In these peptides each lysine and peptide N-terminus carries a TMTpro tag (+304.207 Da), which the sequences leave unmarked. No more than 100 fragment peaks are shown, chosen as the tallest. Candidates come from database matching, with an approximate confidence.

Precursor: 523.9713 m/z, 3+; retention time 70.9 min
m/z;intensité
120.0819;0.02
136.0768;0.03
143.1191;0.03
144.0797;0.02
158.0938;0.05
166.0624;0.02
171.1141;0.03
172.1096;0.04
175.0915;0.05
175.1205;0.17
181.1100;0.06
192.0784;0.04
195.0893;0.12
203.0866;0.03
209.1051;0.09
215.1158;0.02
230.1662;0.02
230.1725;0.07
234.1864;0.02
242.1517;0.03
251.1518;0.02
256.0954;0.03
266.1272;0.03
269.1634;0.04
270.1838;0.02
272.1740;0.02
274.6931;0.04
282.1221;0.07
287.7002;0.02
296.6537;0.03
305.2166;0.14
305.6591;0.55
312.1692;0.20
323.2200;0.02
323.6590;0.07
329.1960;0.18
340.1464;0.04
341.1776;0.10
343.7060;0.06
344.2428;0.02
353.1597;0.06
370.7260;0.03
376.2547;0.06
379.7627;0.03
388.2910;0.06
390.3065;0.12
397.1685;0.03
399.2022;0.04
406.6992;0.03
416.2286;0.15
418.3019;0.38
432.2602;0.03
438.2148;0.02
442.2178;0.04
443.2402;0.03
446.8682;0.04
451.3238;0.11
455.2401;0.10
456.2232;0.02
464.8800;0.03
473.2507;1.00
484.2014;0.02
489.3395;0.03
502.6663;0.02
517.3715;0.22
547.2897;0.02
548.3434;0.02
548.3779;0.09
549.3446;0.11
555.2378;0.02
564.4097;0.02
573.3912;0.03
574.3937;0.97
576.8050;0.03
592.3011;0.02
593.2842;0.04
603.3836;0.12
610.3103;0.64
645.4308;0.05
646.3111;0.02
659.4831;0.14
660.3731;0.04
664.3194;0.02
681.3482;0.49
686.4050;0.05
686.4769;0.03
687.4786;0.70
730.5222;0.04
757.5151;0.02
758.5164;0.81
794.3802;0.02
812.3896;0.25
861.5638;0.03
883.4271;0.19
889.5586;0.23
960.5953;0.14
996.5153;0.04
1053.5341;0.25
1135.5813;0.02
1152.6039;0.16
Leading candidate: LVGLAMAHGSPGR (prob. 99%)
Modified residues: only the fixed ones
Molecular formula: C62[13C]7H117N19[15N]2O18S
Monoisotopic mass: 1568.8782 Da
Mass error: +8.8 ppm
Share of listed intensity explained: 84%
Bond coverage: 11 of 12
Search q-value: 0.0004
From protein: Retinol dehydrogenase 13 (Rdh13, Q8CEE7)
Position in protein: 316-328
Observed mass: 1568.892 Da
Order not fixed by the main ion series: P11-G12
Peaks accounted for:
y5: 473.2507
b3: 574.3937
b5: 758.5164
b4: 687.4786
y6: 610.3103
y6^2: 305.6591
y7: 681.3482
b1: 418.3019
y11: 1053.5341
y8: 812.3896
b6: 889.5586
b2: 517.3715
y3-NH3: 312.1692
y9: 883.4271
y3: 329.1960
y1: 175.1205
y12: 1152.6039
y4: 416.2286
b7: 960.5953
tag ion: 305.2166
a4: 659.4831
a1: 390.3065
int. HG: 195.0893
y5-H2O: 455.2401
y7^2: 341.1776
int. AH: 209.1051
int. HGS: 282.1221
int. AH-CO: 181.1100
int. AHGS: 353.1597
int. AM-CO: 175.0915
y1-NH3: 158.0938
y10: 996.5153
y9^2: 442.2178
a5: 730.5222
y6-NH3: 593.2842
y4-NH3: 399.2022
int. MAH: 340.1464
y8^2: 406.6992
y6-H2O^2: 296.6537
y12^2: 576.8050
int. AHG: 266.1272
int. GLA: 242.1517
int. AM: 203.0866
a6: 861.5638
int. GL: 171.1141
int. MAHG: 397.1685
int. GL-CO: 143.1191
y2-NH3: 215.1158
int. VGL: 270.1838
y7-NH3: 664.3194
y5-NH3: 456.2232
y6-H2O: 592.3011
y8-H2O: 794.3802
y12-NH3: 1135.5813

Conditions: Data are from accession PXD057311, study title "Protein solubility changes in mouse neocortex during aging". The sample under study is from Mus musculus. Recorded for this sample: run type: fraction series; material: neocortex; fraction: basic pH fraction 30. The protein sample was treated with trypsin for digestion. Fragmentation by HCD; spectra measured on Orbitrap Exploris 480.